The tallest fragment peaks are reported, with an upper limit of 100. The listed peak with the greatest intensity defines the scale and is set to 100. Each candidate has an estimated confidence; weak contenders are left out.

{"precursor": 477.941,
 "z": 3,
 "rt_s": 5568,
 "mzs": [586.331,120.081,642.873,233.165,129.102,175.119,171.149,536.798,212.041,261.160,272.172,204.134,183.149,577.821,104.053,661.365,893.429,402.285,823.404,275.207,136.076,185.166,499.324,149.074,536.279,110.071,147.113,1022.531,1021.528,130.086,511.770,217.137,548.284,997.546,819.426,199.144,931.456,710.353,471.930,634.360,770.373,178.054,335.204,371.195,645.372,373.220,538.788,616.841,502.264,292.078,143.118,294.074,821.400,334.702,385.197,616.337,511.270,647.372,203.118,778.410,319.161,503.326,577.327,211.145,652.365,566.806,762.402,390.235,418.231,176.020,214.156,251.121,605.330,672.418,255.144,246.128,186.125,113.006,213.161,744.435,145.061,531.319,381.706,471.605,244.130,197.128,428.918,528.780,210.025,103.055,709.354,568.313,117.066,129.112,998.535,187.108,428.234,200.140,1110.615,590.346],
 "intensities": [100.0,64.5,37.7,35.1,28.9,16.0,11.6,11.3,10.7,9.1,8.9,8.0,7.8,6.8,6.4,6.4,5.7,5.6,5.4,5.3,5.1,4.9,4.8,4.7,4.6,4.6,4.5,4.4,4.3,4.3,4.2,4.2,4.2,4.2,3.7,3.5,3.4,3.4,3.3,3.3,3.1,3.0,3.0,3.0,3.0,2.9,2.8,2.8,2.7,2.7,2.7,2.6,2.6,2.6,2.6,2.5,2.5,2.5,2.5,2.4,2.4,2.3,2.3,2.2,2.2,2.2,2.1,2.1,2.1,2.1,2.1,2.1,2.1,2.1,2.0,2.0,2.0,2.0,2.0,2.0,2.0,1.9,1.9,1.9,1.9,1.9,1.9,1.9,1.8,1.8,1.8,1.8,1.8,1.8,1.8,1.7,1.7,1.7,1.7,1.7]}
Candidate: FLVDREGNVVKR, probability 99%
Elemental formula: C63H106N20O18
Monoisotopic mass: 1430.7994 Da
Share of listed intensity explained: 53%
Bonds covered: 7 of 11
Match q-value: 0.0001
Protein's organism: Staphylococcus aureus
Peak identities:
120.081 → Imm-F
171.149 → internal VV-CO
175.119 → y1
185.166 → internal LV-CO
199.144 → internal VV
213.161 → internal LV
233.165 → a2
261.160 → b2
402.285 → y3
428.918 → y11 3+
536.798 → y9 2+
577.327 → y10-H2O 2+
577.821 → y10-NH3 2+
586.331 → y10 2+
634.360 → y11-NH3 2+
642.873 → y11 2+
672.418 → y6
931.456 → b8

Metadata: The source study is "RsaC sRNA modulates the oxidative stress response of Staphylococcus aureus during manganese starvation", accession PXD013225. Organism of origin: Staphylococcus aureus. Sample details: material: cytoplasmic proteins; method: label-free nanoLC-MS/MS. The protease here was trypsin.